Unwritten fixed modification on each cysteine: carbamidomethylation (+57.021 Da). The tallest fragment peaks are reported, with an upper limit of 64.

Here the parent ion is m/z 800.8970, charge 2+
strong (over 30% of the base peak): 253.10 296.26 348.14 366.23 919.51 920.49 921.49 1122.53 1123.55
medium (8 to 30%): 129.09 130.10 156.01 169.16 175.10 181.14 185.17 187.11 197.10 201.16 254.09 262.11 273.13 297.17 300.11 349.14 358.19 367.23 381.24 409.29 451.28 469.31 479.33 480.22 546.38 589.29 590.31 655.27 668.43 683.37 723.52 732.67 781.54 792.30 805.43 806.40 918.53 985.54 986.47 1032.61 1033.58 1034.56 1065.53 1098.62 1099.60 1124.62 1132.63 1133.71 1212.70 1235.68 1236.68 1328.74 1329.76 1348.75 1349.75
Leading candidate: HDLLGFLSEGGYRH 99%
PTMs: none | Formula: C72H105N21O21 | Precursor error: +0.0 ppm | Share of listed intensity explained: 44% | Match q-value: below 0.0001 | Precursor neutral mass: 1599.779 Da | Order taken from the database: S8-E9, G10-R13
Fragment ions: 253.10 [b2] | 1122.53 [y10] | 366.23 [b3] | 348.14 [b3-18] | 1123.55 [y10 iso1] | 1235.68 [y11] | 918.53 [y8] | 805.43 [y7] | 589.29 [y5] | 1236.68 [y11 iso1] | 1348.75 [y12] | 367.23 [b3 iso1] | 479.33 [b4] | 732.67 [y13(2+)] | 1065.53 [y9] | 723.52 [b13(2+) or y13-18(2+)] | 683.37 [b6] | 806.40 [y7 iso1] | 451.28 [a4] | 1098.62 [a11] | 590.31 [y5 iso1] | 156.01 [y1]

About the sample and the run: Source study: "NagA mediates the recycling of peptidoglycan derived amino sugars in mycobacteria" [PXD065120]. Origin (species): Mycolicibacterium smegmatis. The sample: material: whole cells; medium: Middlebrook 7H9; time: mid-exponential phase (OD600 0.8); genotype: wild type. For digestion, trypsin was used. Instrument = Orbitrap Fusion. Expect fragment mass errors of up to 0.5 m/z.